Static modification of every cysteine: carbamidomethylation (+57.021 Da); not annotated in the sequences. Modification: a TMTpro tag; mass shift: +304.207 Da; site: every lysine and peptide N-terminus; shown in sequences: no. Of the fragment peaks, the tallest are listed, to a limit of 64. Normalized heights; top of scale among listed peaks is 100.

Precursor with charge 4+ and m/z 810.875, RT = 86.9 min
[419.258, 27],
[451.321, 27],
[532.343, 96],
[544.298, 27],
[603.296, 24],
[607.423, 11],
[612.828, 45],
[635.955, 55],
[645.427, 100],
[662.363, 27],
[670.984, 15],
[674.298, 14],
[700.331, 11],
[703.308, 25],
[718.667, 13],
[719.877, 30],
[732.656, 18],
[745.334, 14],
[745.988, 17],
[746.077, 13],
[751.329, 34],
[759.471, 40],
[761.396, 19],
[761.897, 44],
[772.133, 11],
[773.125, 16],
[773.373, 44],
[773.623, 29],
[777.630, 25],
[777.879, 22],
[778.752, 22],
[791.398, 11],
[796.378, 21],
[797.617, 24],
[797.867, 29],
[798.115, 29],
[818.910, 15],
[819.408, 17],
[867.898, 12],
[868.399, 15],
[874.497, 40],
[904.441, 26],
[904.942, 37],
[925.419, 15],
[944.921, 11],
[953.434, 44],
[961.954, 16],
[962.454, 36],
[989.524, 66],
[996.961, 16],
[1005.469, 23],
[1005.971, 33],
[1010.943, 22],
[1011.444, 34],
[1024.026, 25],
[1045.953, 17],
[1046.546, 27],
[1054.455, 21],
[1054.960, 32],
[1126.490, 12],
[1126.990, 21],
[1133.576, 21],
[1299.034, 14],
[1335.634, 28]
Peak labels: 451.321 y1 +K | 607.423 y2 +R | 544.298 y6^2 | 612.828 y7^2 +H | 662.363 y8^2 +V | 719.877 y9^2 +D | 867.898 y11^2 +DT(ph) | 953.434 y13^2 +GN | 635.955 y13^3 | 1010.943 y14^2 +D | 674.298 y14^3 | 1054.455 y15^2 +S | 703.308 y15^3 | 1126.490 y17^2 +GS | 751.329 y17^3 | 419.258 b1 +N | 532.343 b2 +I | 645.427 b3 +L | 759.471 b4 +N | 874.497 b5 +D | 989.524 b6 +D | 1046.546 b7 +G | 1133.576 b8 +S | 1335.634 b10 +SD | 761.396 y10-98^2 | 818.910 y11-98^2 | 904.441 y13-98^2 | 944.921 y13-17^2 | 961.954 y14-98^2 | 1005.469 y15-98^2 | 1045.953 y15-17^2 | 819.408 y11-98^2 iso1 | 868.399 y11^2 iso1 | 904.942 y13-98^2 iso1 | 1005.971 y15-98^2 iso1 | 1011.444 y14^2 iso1 | 1054.960 y15^2 iso1 | 1126.990 y17^2 iso1
Possible identities:
* NILNDDGSSDGNDT(ph)DVHSMFDRK: secure
Formula: C118[13C]14H209N34[15N]4O52PS | Intensity explained: 68% | Bond coverage: 17 of 22 | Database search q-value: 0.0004 | Protein match: cAMP-dependent protein kinase regulatory subunit (PF3D7_1223100, Q7KQK0) | Organism: Plasmodium falciparum | Observed mass: 3239.471 Da | Order not shown by the fragments: G11-N12, D13-T14, S18-D21

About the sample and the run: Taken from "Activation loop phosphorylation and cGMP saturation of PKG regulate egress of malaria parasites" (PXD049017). Species: Plasmodium falciparum 3D7. Recorded for this sample: strain: 3D7; material: schizonts; treatment: compound 2 for 2 h then washout for 15 min; extract: phosphopeptides (SMOAC TiO2 and Fe-NTA), high pH reversed-phase fraction; tmt mix: PKG-GFP control, pkg T695A and pkg T695E lines (rapamycin treated), 3 biological x 2 technical replicates; fraction: 4. The peptides come from proteins digested with trypsin. MS instrument: Orbitrap Eclipse | fragmentation: CID.